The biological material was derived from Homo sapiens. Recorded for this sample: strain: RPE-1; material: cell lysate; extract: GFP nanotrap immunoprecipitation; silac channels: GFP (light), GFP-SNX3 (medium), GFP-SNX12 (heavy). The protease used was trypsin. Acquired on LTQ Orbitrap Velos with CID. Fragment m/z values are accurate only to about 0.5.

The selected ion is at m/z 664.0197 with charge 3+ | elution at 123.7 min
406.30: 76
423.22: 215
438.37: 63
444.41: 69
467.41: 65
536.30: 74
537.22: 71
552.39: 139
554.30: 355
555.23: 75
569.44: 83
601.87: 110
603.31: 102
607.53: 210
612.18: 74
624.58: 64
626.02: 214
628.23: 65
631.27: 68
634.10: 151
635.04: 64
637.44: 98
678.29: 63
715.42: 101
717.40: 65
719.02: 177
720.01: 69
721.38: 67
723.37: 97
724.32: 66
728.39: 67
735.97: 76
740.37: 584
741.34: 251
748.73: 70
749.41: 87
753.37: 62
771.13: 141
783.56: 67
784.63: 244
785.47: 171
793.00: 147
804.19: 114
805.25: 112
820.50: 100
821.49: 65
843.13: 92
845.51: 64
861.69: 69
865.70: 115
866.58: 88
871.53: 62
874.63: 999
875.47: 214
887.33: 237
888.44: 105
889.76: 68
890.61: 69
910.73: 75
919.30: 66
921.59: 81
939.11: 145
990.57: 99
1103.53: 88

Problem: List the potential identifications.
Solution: GLPTDK[Label:13C(6)15N(2)]IDAALFWMPNGK[Label:13C(6)15N(2)]
Confidence: 99%
Runners-up: nothing close

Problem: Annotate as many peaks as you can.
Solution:
423.22	y4
554.30	y5
740.37	y6
887.33	y7
910.73	y16²⁺
607.53	y16³⁺
990.57	b10
1103.53	b11
552.39	b11²⁺
626.02	b12²⁺
719.02	b13²⁺
784.63	b14²⁺
406.30	y4-NH3
723.37	y6-NH3
603.31	b6-NH3
715.42	b7-H2O
820.50	a8
555.23	y5 iso1
741.34	y6 iso1
888.44	y7 iso1

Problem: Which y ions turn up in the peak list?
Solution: y4, y5, y6, y7 and y16.

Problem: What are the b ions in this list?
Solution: b10, b11, b12, b13 and b14.

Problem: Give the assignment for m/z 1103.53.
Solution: The signal at m/z 1103.53 is annotated b11: the first 11 residues (GLPTDKIDAAL), charge 1+.